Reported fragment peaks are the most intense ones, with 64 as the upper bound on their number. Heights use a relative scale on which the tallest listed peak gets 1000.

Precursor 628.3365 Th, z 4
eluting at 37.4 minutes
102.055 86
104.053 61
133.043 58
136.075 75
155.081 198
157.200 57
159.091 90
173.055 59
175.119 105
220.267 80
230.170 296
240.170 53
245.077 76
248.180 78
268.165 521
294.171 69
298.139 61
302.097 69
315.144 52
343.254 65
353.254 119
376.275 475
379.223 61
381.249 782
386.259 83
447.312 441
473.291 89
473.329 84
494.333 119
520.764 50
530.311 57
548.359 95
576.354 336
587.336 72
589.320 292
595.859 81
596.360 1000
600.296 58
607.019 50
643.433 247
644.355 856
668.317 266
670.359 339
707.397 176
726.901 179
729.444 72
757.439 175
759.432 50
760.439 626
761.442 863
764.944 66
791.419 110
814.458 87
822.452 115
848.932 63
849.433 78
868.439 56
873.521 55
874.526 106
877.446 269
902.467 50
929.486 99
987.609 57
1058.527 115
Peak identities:
376.275 y1
447.312 y2
576.354 y3
707.397 y4
670.359 y7++
726.901 y8++
791.419 y9++
848.932 y10++
877.446 y11++
386.259 b2
473.291 b3
530.311 b4
587.336 b5
644.355 b6
757.439 b7
814.458 b8
929.486 b9
1058.527 b10
764.944 b12++
822.452 b13++
902.467 b14++
868.439 y11-H2O++
729.444 a7
302.097 internal-GDE
102.055 imm. E
104.053 imm. M
133.043 imm. C(cam)
230.170 cleaved tag
849.433 y10++ isotope
Plausible peptides:
  [TMT6plex]-GVSGGGLGDEIK[TMT6plex]DC[Carbamidomethyl]MEAK[TMT6plex] (prob. 99%)
Modifications: a TMT 6/10/11-plex tag on the N-terminus, a TMT 6/10/11-plex tag on K12, carbamidomethylation on C14 and a TMT 6/10/11-plex tag on K18 | Elemental formula: C97[13C]12H183N24[15N]3O35S2 | Error: +1.8 ppm | Matched intensity: 43% | Bond coverage: 16 of 17 | From protein: SPOR domain-containing protein (DQK91_03100, A0A6P1ZKP9) | Location: 57-74 | Organism: Oceanidesulfovibrio marinus | Precursor neutral mass: 2509.317 Da | Order taken from the database: G1-V2

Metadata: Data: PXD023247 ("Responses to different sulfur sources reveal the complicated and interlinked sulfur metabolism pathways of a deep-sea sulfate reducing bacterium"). The analysed material came from Oceanidesulfovibrio marinus. Sample details: run type: fraction series; strain: CS1; material: cells. The proteins were cleaved with trypsin. For these measurements the instrument was Q Exactive Plus and fragmentation was done by HCD.